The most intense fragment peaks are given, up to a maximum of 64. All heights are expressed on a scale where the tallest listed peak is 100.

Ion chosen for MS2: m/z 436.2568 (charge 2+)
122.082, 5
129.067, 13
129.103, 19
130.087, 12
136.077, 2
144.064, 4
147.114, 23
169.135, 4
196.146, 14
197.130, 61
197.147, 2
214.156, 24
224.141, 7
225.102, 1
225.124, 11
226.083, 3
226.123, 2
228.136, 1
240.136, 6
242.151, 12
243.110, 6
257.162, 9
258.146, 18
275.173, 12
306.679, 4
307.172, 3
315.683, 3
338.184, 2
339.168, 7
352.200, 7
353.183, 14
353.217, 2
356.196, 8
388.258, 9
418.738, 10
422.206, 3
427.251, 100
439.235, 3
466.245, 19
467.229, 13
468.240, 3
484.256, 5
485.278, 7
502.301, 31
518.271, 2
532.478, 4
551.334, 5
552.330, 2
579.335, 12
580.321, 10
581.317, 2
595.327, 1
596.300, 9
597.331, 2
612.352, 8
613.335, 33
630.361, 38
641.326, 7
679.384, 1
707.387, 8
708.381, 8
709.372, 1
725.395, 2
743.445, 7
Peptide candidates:
1. QIQNLQK (favoured, 80%)
2. QLQNLQK (outside chance, 15%)
Fragment ions (first sequence): 129.103 = y_1-H2O; 130.087 = y_1-NH3; 147.114 = y_1; 214.156 = a_2; 224.141 = b_2-H2O; 225.124 = b_2-NH3; 228.136 = internal-NL; 242.151 = b_2; 243.110 = internal-QN; 257.162 = y_2-H2O; 258.146 = y_2-NH3; 275.173 = y_2; 307.172 = y_5-NH3++; 315.683 = y_5++; 352.200 = b_3-H2O; 353.183 = b_3-NH3; 356.196 = internal-IQN; 388.258 = y_3; 427.251 = prec-H2O++; 466.245 = b_4-H2O; 467.229 = b_4-NH3; 484.256 = b_4; 485.278 = y_4-NH3; 502.301 = y_4; 613.335 = y_5-NH3; 630.361 = y_5; 707.387 = b_6-H2O; 725.395 = b_6; 743.445 = y_6

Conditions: Species sampled: Homo sapiens. Ions fragmented via HCD.